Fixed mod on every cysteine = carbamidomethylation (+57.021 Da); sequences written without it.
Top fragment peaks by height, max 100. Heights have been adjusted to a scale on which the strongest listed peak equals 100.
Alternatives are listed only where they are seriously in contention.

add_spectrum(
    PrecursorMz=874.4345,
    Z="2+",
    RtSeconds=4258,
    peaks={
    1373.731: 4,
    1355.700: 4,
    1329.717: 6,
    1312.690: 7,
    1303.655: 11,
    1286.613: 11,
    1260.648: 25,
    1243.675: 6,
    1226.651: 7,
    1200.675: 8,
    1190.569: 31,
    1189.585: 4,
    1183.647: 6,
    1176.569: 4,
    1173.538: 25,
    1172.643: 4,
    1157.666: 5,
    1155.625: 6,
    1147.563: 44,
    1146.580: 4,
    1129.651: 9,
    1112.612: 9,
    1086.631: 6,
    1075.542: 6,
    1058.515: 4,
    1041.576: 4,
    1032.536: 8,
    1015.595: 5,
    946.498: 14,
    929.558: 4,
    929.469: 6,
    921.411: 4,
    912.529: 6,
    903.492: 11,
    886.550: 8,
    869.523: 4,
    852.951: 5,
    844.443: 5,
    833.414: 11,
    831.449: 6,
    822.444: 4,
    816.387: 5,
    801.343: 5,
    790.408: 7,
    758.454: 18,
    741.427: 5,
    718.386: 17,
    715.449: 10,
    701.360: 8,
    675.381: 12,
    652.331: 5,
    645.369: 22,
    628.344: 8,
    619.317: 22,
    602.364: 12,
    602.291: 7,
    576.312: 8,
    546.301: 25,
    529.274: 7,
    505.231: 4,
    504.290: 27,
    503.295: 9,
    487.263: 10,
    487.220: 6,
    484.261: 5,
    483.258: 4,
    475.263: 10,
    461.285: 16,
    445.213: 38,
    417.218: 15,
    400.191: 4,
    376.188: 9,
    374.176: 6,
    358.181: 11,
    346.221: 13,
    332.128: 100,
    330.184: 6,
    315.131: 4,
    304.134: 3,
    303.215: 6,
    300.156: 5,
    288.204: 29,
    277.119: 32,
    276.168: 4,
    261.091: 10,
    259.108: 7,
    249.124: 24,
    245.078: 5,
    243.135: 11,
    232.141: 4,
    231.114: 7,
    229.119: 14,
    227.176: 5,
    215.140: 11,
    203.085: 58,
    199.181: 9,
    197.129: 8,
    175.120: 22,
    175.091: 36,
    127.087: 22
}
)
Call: no peptide assigned

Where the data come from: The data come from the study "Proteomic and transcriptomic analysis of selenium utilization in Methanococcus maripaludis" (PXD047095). This one is from Methanococcus maripaludis. Sample conditions: strain: JJ (DSM 2067); genome: CP026606; material: cells; medium: McSe medium. The proteins underwent trypsin digestion. The measurements used Q Exactive as the mass spectrometer and HCD for fragmentation.